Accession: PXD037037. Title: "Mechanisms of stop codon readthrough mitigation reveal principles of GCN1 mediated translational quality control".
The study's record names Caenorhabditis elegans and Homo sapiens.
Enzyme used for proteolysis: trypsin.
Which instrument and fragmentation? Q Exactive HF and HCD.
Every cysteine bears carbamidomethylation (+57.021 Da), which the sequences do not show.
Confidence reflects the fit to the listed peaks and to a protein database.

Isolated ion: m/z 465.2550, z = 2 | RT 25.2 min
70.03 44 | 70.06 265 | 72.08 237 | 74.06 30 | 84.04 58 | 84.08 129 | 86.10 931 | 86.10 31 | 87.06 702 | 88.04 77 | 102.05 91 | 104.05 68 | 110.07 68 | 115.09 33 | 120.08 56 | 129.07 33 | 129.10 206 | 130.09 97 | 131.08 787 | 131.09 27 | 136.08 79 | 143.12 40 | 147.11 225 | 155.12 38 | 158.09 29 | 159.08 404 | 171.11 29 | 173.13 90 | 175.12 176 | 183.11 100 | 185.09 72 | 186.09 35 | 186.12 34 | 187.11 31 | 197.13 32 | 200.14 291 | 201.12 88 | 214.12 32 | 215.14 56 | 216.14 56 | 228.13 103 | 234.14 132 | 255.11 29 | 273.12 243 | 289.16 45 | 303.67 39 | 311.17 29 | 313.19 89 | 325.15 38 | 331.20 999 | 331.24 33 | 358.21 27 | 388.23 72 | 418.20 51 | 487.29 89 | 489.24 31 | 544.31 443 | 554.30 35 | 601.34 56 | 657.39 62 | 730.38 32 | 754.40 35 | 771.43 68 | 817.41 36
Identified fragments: 147.11 = y_1 +K, 234.14 = y_2 +S, 331.20 = y_3 +P, 487.29 = y_5 +GV, 544.31 = y_6 +G, 657.39 = y_7 +L, 771.43 = y_8 +N, 159.08 = b_2 +SA, 273.12 = b_3 +N, 129.10 = y_1-H2O, 130.09 = y_1-NH3, 216.14 = y_2-H2O, 313.19 = y_3-H2O, 754.40 = y_8-NH3, 255.11 = b_3-H2O, 131.08 = a_2, 143.12 = internal LG-CO, 158.09 = internal AN-CO, 171.11 = internal LG, 185.09 = internal PS, 186.09 = internal AN, 197.13 = internal VP, 200.14 = internal NL-CO, 214.12 = internal GGV, 228.13 = internal NL, 311.17 = internal GGVP, 70.06 = imm(P), 72.08 = imm(V), 84.08 = imm(K-NH3), 86.10 = imm(L/I), 87.06 = imm(N)
Assignment: SANLGGVPSK
Assignment confidence: 99%
Other contenders: -
PTMs: none
Chemical formula: C39H68N12O14
Order not fixed by the main ion series: S1-A2, G6-V7